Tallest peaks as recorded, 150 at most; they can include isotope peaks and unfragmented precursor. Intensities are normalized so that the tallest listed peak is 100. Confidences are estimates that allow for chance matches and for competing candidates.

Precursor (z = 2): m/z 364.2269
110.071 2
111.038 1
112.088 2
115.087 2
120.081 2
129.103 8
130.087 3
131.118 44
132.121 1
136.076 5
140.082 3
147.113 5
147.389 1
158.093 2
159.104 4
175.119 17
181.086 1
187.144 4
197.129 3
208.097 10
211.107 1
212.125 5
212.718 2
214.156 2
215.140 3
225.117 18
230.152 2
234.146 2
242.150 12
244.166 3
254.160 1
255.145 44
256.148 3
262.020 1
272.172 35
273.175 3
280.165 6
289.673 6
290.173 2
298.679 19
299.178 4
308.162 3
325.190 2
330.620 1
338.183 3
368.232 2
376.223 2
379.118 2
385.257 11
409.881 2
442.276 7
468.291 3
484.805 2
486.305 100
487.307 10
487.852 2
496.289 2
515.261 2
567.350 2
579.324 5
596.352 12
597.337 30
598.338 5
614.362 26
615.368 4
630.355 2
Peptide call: LGATIPR
P(correct): 0.95
PTMs: none
Chemical formula: C32H58N10O9
Share of listed intensity explained: 67%
Bonds covered: 5 of 6
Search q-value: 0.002
Protein match: ATP-dependent zinc metalloprotease FtsH (ftsH, S7WM49)
Protein positions: 185-191
Measured neutral mass: 726.439 Da
Peak assignments: 175.119 -> y1; 272.172 -> y2; 385.257 -> y3; 486.305 -> y4; 614.362 -> y6; 242.150 -> b3; 158.093 -> y1-NH3; 254.160 -> y2-H2O; 255.145 -> y2-NH3; 368.232 -> y3-NH3; 468.291 -> y4-H2O; 596.352 -> y6-H2O; 597.337 -> y6-NH3; 298.679 -> y6-H2O²⁺; 325.190 -> b4-H2O; 214.156 -> a3; 187.144 -> internal TI-CO; 197.129 -> internal TI-H2O; 215.140 -> internal TI; 112.088 -> immonium R-NH3; 256.148 -> y2-NH3 M+1; 273.175 -> y2 M+1; 299.178 -> y6-H2O²⁺ M+1; 487.307 -> y4 M+1; 598.338 -> y6-NH3 M+1; 615.368 -> y6 M+1

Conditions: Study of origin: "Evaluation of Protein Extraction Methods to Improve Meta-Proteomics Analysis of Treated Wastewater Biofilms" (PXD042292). The digesting enzyme was trypsin. The spectra were recorded on Q Exactive HF.